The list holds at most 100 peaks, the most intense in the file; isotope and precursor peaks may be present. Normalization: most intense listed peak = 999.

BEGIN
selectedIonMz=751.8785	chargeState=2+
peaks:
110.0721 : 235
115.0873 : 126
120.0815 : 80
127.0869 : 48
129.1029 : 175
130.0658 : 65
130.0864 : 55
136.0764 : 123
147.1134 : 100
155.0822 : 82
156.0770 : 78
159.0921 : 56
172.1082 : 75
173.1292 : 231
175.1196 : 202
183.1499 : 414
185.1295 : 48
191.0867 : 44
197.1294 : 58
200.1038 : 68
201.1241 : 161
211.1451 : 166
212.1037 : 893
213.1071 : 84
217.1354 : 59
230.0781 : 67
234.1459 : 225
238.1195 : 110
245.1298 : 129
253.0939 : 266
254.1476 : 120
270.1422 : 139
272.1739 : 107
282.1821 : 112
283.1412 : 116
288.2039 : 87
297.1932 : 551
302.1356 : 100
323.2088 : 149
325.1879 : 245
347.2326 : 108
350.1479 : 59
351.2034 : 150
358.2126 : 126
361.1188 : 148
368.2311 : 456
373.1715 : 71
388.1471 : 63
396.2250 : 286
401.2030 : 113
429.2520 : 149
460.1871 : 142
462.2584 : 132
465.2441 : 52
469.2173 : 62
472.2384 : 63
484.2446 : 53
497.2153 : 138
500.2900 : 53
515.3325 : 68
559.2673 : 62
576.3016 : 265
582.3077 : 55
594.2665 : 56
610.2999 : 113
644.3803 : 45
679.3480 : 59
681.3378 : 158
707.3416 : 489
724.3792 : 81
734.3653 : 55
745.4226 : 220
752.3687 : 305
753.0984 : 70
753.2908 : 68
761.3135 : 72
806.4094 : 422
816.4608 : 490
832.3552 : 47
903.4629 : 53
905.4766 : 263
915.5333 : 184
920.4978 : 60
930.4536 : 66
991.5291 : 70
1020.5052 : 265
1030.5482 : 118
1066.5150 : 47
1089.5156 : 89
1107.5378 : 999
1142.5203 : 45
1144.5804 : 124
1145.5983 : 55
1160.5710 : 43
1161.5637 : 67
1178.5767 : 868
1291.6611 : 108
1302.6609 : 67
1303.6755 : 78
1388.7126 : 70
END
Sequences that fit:
  GGPLASDVVMNDISK - 99%
Modified residues: none; Chemical formula: C63H107N17O23S; Precursor mass error: -1.5 ppm; Source protein: Siderophore-binding lipoprotein YfiY (yfiY3, A0ABY3Z1K9); Organism: Streptomyces rimosus; Measured neutral mass: 1501.742 Da; Order not shown by the fragments: none
Identified fragments: 147.1134 y1, 234.1459 y2, 347.2326 y3, 462.2584 y4, 576.3016 y5, 707.3416 y6, 806.4094 y7, 905.4766 y8, 1020.5052 y9, 1107.5378 y10, 1178.5767 y11, 1291.6611 y12, 1388.7126 y13, 212.1037 b3, 325.1879 b4, 396.2250 b5, 129.1029 y1-18, 130.0864 y1-17, 1160.5710 y11-18, 465.2441 b6-18, 679.3480 b8-18, 297.1932 a4, 368.2311 a5, 127.0869 internal GP-28, 155.0822 internal GP, 173.1292 internal IS-28, 183.1499 internal PL-28, 185.1295 internal LA, 201.1241 internal IS, 211.1451 internal PL, 230.0781 internal ND, 282.1821 internal PLA, 302.1356 internal SDV, 361.1188 internal MND, 373.1715 internal ASDV, 401.2030 internal SDVV, 460.1871 internal VMND, 484.2446 internal PLASD, 213.1071 b3 M+1

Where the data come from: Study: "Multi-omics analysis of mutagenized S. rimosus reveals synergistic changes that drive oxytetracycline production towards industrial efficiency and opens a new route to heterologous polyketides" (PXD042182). Derived from Streptomyces rimosus subsp. rimosus. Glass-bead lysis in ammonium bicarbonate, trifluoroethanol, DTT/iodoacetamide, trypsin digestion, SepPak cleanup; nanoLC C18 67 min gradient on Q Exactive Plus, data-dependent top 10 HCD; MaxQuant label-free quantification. Conditions of this sample: material: cells. Proteins were subjected to digestion with trypsin. Fragment m/z values are singly charged equivalents where a charge could be assigned, and as recorded otherwise.